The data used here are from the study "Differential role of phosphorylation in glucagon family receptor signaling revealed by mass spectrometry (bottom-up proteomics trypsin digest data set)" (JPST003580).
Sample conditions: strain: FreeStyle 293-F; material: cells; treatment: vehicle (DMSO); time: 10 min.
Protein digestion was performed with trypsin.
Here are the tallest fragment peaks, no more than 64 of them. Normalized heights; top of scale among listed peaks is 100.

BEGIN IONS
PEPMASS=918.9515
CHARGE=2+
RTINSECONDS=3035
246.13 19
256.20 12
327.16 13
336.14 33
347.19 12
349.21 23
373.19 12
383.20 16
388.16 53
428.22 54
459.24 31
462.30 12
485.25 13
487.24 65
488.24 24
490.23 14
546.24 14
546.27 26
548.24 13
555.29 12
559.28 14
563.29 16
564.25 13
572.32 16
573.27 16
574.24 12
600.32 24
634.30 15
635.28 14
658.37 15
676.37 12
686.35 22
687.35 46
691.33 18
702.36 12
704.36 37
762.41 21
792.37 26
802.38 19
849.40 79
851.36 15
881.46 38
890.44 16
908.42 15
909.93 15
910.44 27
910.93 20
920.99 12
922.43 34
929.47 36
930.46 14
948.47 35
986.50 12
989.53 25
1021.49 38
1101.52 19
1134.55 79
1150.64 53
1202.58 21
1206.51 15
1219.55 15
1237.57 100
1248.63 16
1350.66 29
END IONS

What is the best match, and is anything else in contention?
C[+57.0215]INVLSEVC[+57.0215]GQDITTK (very strong, 99%)

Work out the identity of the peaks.
ion	m/z
y(11)	1237.57
b(4)	487.24
b(3)	388.16
b(6)	687.35
y(9)	1021.49
y(8)	922.43
a(4)	459.24
y(12)	1350.66
parent-NH3++	910.44
b(5)	600.32
y(3)	349.21
y(7)	762.41
a(2)	246.13
a(5)	572.32
parent-H2O++	909.93
y(11)-H2O	1219.55
y(4)	462.30